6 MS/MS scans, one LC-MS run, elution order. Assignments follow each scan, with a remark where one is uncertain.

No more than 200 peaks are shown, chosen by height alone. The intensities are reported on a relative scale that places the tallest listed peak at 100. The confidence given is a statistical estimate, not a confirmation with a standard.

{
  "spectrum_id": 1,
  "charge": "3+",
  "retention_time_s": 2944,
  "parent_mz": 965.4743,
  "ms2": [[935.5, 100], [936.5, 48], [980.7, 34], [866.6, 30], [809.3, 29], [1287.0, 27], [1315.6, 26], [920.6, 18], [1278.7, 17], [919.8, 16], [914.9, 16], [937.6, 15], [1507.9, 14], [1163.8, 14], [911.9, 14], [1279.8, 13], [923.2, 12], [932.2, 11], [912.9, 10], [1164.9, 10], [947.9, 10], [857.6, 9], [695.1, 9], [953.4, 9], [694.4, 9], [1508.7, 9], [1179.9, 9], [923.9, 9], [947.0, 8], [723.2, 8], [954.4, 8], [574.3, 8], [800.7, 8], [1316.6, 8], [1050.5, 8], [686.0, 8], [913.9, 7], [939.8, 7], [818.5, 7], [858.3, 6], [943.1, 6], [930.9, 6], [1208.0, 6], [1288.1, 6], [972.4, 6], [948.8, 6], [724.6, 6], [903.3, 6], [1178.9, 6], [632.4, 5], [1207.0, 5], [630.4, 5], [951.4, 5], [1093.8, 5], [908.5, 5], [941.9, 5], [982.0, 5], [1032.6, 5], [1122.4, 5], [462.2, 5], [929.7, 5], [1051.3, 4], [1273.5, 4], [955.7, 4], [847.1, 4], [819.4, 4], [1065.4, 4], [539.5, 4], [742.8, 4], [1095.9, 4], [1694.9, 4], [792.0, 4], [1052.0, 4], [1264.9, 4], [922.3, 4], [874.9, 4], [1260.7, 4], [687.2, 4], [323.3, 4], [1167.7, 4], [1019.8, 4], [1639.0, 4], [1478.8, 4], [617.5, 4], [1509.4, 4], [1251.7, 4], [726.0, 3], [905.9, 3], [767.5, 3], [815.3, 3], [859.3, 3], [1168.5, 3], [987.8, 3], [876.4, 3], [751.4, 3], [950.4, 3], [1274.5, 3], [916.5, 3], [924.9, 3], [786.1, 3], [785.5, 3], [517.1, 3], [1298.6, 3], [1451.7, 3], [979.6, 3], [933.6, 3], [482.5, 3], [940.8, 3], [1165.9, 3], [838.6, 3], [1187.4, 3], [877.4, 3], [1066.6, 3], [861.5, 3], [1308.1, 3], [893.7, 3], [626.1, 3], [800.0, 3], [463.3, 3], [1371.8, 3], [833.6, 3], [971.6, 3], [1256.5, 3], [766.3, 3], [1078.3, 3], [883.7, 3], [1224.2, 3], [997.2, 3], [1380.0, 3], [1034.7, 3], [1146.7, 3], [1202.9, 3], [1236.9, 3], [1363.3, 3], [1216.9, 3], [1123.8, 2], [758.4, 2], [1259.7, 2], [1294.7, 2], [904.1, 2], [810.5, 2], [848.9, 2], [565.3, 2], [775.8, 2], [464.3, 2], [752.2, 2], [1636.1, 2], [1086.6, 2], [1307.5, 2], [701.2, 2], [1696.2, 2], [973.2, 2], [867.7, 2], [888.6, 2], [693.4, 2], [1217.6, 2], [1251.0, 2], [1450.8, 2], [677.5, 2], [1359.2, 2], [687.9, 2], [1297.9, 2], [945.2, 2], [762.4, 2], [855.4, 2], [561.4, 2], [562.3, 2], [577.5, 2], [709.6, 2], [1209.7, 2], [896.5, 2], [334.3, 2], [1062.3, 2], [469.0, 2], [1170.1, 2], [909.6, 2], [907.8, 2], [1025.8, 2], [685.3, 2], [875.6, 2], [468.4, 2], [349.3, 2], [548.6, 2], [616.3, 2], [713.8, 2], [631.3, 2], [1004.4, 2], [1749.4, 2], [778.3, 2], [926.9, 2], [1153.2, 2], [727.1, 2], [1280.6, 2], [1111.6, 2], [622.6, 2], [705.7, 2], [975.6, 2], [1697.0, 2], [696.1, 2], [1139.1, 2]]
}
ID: HK[Carbamidomethyl]TDLNHENLKGGDDLDPNYVLSSR
Probability correct: 25%
Competing matches: H[Carbamidomethyl]KTDLNHENLKGGDDLDPNYVLSSR (confidence 20%); [Carbamidomethyl]-HKTDLNHENLKGGDDLDPNYVLSSR (confidence 15%); HKTDLNH[Carbamidomethyl]ENLKGGDDLDPNYVLSSR (confidence 10%)
The fragments leave the site open.
Precursor neutral mass: 2893.401 Da
Explained peaks, assuming the first: 561.4 -> y5; 838.6 -> y7; 935.5 -> y8; 1163.8 -> y10; 1278.7 -> y11; 1450.8 -> y13; 1507.9 -> y14; 932.2 -> y17 2+; 1287.0 -> y23 2+; 323.3 -> b2; 539.5 -> b4; 1259.7 -> b10; 694.4 -> b11 2+; 723.2 -> b12 2+; 809.3 -> b14 2+; 980.7 -> b17 2+; 857.6 -> b15-H2O 2+; 923.2 -> b16 2+ or y17-H2O 2+; 936.5 -> y8 13C; 1164.9 -> y10 13C; 1279.8 -> y11 13C; 1508.7 -> y14 13C

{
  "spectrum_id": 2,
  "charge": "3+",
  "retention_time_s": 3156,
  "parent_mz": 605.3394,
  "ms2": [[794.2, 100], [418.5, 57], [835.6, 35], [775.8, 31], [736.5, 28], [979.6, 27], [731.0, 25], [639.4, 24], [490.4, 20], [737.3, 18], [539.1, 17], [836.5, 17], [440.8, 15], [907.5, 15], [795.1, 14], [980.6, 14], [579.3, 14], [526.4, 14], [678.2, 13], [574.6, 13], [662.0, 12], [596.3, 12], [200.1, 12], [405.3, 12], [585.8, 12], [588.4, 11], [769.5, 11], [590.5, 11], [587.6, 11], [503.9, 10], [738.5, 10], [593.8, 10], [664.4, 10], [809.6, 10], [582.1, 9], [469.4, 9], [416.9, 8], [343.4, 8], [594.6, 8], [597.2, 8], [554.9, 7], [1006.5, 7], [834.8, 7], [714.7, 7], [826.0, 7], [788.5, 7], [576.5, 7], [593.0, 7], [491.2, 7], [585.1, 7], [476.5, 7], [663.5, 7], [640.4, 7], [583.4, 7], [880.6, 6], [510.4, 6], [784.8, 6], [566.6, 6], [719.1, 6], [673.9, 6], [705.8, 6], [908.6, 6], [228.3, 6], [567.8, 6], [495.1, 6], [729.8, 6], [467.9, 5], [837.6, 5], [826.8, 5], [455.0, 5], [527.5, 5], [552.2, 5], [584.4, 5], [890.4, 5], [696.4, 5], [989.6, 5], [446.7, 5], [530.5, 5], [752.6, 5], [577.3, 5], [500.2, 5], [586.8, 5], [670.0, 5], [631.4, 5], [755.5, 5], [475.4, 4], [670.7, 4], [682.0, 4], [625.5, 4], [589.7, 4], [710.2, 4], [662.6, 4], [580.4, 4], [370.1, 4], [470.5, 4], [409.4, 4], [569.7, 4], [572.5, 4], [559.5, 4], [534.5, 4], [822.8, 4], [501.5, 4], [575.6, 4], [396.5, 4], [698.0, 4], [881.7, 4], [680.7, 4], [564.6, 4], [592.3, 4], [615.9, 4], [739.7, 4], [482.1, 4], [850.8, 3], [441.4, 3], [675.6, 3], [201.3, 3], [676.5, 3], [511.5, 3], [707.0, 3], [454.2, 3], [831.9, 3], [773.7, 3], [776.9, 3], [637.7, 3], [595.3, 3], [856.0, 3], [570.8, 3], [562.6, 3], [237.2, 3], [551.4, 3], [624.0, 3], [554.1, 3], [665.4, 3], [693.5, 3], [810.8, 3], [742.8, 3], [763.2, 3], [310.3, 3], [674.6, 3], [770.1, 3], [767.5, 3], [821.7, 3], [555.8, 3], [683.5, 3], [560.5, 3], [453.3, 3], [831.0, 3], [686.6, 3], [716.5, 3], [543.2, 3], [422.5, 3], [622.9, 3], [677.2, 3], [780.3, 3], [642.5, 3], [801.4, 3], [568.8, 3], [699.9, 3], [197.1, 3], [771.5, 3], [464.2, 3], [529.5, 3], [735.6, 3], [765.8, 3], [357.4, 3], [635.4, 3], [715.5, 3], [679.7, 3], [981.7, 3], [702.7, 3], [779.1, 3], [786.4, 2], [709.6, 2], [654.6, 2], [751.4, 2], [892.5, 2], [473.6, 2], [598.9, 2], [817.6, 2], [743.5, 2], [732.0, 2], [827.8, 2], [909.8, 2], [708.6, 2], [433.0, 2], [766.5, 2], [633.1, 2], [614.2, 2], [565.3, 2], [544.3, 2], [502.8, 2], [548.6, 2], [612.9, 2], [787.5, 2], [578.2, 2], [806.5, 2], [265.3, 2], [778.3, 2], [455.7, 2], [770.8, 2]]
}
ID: [Carbamidomethyl]-GLDPARVNVPVIGGHAGK
Probability correct: 65%
Competing matches: none found
Precursor neutral mass: 1812.996 Da
Explained peaks: 469.4 -> y5; 526.4 -> y6; 639.4 -> y7; 835.6 -> y9; 418.5 -> y9 2+; 574.6 -> y12 2+; 736.5 -> y15 2+; 794.2 -> y16 2+; 343.4 -> b3; 766.5 -> b7; 880.6 -> b8; 440.8 -> b8 2+; 979.6 -> b9; 490.4 -> b9 2+; 539.1 -> b10 2+; 588.4 -> b11 2+; 664.4 -> b13-H2O 2+; 200.1 -> a2; 527.5 -> y6 13C; 640.4 -> y7 13C; 836.5 -> y9 13C; 881.7 -> b8 13C; 980.6 -> b9 13C

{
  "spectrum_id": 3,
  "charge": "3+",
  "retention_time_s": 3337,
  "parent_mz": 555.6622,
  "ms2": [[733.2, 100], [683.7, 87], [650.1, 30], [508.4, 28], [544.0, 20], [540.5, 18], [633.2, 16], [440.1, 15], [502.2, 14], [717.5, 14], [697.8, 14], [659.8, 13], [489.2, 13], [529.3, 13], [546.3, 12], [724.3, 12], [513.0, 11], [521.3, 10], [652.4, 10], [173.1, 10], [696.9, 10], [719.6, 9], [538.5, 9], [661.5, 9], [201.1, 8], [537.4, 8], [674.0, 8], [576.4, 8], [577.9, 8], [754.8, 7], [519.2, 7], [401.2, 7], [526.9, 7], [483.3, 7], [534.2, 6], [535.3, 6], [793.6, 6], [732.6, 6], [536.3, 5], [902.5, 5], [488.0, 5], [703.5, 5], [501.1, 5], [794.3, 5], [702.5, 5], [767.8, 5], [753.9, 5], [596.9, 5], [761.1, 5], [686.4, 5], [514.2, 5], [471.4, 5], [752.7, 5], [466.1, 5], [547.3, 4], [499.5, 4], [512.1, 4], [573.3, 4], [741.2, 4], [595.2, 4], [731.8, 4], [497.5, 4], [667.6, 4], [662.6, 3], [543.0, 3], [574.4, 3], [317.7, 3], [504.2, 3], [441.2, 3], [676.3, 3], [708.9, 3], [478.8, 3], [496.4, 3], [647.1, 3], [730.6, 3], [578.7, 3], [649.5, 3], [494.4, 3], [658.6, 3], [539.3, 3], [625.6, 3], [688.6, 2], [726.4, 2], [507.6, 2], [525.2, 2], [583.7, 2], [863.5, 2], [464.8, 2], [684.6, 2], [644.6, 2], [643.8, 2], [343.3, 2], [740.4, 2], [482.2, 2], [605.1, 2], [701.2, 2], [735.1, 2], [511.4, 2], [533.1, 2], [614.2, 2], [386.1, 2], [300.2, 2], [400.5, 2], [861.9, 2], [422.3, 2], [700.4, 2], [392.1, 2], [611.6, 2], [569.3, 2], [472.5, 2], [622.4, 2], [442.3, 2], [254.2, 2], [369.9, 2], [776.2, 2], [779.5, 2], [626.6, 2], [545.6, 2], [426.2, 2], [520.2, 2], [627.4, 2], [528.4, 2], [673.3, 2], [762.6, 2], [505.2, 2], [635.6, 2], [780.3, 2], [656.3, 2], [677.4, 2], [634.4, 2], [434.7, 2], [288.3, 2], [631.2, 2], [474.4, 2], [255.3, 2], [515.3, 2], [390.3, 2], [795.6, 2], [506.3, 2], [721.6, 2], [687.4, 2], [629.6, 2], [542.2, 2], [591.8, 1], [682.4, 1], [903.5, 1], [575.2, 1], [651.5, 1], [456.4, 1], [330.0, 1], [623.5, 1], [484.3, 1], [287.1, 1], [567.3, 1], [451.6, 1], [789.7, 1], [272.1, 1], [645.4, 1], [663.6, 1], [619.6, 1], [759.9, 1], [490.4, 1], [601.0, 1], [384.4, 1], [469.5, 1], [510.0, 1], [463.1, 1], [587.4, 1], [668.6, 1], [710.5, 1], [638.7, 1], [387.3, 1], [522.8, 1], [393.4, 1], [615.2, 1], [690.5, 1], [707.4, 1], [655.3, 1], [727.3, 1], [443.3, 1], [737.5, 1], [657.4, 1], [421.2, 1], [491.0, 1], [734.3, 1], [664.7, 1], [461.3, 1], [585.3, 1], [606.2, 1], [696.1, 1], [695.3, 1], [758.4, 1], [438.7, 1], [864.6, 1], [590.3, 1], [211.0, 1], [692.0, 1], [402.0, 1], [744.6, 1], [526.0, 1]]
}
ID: SLVTLDGGK[Carbamidomethyl]LIHVQK
Probability correct: 60%
Competing matches: SLVTLD[Carbamidomethyl]GGKLIHVQK (confidence 10%)
The fragments leave the site open.
Precursor neutral mass: 1663.965 Da
Explained peaks, assuming the first: 511.4 -> y4; 633.2 -> y11 2+; 683.7 -> y12 2+; 733.2 -> y13 2+; 489.2 -> y13 3+; 201.1 -> b2; 300.2 -> b3; 401.2 -> b4; 686.4 -> b7; 521.3 -> b10 2+; 173.1 -> a2; 402.0 -> b4 13C; 687.4 -> b7 13C

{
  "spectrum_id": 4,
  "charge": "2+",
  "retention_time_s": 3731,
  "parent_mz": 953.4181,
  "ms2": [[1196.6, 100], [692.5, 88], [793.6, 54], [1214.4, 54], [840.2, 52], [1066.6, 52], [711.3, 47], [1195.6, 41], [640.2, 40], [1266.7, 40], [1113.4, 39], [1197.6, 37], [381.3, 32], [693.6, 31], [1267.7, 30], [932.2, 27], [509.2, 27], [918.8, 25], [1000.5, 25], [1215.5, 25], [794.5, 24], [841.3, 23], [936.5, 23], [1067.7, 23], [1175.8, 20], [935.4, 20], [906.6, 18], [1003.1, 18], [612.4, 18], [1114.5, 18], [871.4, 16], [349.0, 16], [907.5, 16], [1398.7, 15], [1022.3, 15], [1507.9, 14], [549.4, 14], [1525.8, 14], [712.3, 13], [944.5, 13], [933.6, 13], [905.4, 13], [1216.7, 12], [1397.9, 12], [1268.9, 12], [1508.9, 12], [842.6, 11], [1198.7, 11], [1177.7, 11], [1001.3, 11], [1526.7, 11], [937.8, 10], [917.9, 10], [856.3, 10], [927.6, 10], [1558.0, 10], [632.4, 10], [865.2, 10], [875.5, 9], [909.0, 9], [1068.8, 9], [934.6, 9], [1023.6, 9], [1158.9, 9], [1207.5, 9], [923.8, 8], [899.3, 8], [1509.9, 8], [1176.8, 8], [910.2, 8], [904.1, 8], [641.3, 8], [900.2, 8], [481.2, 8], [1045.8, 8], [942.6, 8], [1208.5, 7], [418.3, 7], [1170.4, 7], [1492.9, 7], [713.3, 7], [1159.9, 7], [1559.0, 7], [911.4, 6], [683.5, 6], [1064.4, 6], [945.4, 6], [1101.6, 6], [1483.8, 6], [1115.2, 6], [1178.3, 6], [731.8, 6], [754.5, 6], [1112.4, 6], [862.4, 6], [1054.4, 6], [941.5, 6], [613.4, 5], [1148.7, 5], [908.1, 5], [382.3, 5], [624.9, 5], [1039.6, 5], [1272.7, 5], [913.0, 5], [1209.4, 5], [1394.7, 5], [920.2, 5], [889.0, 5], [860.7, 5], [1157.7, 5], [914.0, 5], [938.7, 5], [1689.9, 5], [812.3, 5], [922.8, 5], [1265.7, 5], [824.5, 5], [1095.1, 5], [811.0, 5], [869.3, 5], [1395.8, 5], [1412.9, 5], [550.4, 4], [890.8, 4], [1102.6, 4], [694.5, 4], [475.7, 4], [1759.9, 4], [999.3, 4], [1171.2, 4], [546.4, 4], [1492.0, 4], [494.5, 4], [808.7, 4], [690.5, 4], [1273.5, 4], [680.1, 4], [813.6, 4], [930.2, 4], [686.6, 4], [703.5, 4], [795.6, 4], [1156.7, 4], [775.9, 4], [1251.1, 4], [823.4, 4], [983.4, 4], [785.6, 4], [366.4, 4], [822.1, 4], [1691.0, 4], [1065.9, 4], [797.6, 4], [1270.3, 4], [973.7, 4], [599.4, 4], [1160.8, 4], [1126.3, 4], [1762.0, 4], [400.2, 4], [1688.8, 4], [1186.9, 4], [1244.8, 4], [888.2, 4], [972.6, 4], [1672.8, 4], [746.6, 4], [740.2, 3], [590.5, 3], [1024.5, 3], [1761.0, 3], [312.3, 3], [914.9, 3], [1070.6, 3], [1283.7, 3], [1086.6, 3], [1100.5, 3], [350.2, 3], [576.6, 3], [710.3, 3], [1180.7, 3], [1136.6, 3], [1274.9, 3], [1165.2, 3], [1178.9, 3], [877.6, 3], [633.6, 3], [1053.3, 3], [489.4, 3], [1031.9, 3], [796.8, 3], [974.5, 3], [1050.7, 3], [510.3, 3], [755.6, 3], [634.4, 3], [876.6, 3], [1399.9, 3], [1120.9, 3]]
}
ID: HN[Ammonia-loss]NC[Carbamidomethyl]MAEC[Carbamidomethyl]LTPTIYAK
Probability correct: 40%
Competing matches: HNN[Ammonia-loss]C[Carbamidomethyl]MAEC[Carbamidomethyl]LTPTIYAK (confidence 35%)
The fragments leave the site open.
Precursor neutral mass: 1904.822 Da
Explained peaks, assuming the first: 381.3 -> y3; 494.5 -> y4; 692.5 -> y6; 793.6 -> y7; 906.6 -> y8; 1066.6 -> y9; 1195.6 -> y10; 1266.7 -> y11; 349.0 -> b3; 509.2 -> b4; 640.2 -> b5; 711.3 -> b6; 840.2 -> b7; 1113.4 -> b9; 1214.4 -> b10; 1525.8 -> b13; 1688.8 -> b14; 983.4 -> b8-NH3; 481.2 -> a4; 812.3 -> a7; 944.5 -> parent-H2O 2+; 350.2 -> b3 13C; 382.3 -> y3 13C; 510.3 -> b4 13C; 641.3 -> b5 13C; 693.6 -> y6 13C; 712.3 -> b6 13C; 794.5 -> y7 13C; 841.3 -> b7 13C; 1067.7 -> y9 13C; 1114.5 -> b9 13C; 1215.5 -> b10 13C; 1267.7 -> y11 13C; 1526.7 -> b13 13C

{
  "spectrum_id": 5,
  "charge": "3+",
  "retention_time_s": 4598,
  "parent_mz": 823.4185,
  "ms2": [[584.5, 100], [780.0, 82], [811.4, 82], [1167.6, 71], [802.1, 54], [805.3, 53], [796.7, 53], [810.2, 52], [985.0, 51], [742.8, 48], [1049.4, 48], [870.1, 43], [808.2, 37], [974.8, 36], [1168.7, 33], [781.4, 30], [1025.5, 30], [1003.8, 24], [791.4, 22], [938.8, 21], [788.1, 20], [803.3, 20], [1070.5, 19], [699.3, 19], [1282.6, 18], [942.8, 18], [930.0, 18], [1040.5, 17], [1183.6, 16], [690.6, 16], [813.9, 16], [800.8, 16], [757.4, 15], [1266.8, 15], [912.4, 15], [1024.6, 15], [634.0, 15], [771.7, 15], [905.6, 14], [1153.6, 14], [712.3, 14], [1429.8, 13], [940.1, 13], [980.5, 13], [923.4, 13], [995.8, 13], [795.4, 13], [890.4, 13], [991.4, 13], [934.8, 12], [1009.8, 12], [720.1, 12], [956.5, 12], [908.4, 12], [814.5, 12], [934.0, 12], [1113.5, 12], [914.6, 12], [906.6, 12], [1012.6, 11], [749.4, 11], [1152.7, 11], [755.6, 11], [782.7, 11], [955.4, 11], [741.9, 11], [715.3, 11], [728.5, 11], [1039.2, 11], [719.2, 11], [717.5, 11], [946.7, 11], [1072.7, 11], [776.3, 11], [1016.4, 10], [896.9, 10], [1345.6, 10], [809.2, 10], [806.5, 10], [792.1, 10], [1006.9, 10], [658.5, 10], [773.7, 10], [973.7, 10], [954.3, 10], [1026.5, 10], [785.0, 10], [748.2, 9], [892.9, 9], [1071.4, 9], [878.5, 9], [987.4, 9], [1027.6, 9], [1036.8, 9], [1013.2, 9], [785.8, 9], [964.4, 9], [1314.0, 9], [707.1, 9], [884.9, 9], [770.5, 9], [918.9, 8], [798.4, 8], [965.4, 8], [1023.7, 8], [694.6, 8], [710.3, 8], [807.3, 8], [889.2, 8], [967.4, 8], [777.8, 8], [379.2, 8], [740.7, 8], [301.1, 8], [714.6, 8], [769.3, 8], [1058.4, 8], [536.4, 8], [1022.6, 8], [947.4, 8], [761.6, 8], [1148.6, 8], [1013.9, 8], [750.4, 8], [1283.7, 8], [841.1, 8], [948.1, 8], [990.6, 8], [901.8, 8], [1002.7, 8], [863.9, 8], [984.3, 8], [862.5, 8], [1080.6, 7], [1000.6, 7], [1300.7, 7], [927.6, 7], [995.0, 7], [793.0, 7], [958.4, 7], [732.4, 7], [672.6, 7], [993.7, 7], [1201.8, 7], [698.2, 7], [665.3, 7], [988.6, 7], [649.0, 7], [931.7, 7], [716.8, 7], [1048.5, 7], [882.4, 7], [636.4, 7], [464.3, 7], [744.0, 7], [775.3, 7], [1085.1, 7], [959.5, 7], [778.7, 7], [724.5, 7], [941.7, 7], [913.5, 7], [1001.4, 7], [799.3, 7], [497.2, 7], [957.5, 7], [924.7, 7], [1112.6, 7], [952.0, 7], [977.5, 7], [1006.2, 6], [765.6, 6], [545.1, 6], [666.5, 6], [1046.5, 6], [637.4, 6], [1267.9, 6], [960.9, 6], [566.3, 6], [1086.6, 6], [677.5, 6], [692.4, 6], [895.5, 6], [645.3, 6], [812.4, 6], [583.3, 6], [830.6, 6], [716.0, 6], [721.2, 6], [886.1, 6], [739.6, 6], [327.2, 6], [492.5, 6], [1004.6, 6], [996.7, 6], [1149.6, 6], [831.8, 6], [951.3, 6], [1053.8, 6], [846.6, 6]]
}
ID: ELKETEGWDIVPEN[Deamidated]KYFLTR
Probability correct: 70%
Competing matches: none found
Precursor neutral mass: 2467.234 Da
Explained peaks: 870.1 -> y14 2+; 985.0 -> y16 2+; 1049.4 -> y17 2+; 1113.5 -> y18 2+; 742.8 -> y18 3+; 1300.7 -> b11; 956.5 -> b8-NH3; 1070.5 -> b9-H2O; 699.3 -> y5 or b12 2+; 1040.5 -> b17 2+ or y17-H2O 2+; 957.5 -> b8-NH3 13C

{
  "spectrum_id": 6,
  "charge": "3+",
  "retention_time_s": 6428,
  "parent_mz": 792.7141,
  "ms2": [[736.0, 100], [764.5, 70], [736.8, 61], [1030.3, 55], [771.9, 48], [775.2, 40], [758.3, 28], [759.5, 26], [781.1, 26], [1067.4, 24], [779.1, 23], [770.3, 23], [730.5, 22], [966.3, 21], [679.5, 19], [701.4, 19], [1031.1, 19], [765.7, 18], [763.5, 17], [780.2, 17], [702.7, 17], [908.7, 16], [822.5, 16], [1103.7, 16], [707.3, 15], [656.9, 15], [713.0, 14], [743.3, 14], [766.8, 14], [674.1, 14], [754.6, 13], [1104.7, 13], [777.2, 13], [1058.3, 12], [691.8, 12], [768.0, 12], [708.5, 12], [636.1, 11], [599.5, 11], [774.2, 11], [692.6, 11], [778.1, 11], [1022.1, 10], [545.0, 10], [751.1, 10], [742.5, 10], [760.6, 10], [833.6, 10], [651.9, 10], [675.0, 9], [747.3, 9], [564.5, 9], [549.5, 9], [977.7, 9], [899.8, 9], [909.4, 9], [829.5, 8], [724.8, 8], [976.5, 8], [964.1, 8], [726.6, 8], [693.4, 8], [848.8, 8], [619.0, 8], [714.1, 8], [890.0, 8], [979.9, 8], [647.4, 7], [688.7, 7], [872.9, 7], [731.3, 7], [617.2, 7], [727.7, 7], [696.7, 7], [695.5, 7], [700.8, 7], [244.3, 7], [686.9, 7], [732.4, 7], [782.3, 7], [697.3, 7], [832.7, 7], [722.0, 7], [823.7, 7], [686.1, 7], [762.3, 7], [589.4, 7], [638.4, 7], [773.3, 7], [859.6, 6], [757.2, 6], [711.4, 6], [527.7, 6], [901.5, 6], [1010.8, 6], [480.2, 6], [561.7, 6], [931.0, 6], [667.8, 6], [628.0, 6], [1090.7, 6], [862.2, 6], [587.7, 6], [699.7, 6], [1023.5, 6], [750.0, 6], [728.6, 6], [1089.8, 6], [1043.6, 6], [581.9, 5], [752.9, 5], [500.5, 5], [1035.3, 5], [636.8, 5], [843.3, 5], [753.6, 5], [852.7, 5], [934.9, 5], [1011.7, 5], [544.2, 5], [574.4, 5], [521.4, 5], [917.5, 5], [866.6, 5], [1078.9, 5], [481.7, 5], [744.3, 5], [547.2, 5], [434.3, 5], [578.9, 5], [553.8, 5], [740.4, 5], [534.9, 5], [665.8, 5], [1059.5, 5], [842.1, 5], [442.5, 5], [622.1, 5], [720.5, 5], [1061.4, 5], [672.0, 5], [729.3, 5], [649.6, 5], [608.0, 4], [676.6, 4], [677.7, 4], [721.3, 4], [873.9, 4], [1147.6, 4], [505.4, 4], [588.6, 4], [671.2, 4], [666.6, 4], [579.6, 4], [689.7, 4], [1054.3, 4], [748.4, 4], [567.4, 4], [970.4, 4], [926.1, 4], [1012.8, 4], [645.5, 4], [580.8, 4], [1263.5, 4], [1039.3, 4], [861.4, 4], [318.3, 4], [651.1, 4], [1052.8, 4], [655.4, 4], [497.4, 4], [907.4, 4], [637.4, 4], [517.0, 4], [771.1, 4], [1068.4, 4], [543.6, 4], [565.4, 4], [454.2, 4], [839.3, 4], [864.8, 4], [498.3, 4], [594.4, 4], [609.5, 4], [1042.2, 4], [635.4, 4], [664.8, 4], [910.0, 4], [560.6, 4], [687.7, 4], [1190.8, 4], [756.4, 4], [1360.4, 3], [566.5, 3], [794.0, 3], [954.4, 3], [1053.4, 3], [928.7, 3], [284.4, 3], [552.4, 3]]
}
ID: unassigned
Precursor neutral mass: 2375.120 Da

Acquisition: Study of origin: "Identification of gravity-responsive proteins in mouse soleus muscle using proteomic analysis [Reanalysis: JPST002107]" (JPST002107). Species of origin: Mus musculus. For digestion, trypsin was used. Recorded with CID fragmentation (instrument: LTQ Orbitrap Elite). Fragment m/z values are accurate only to about 0.5.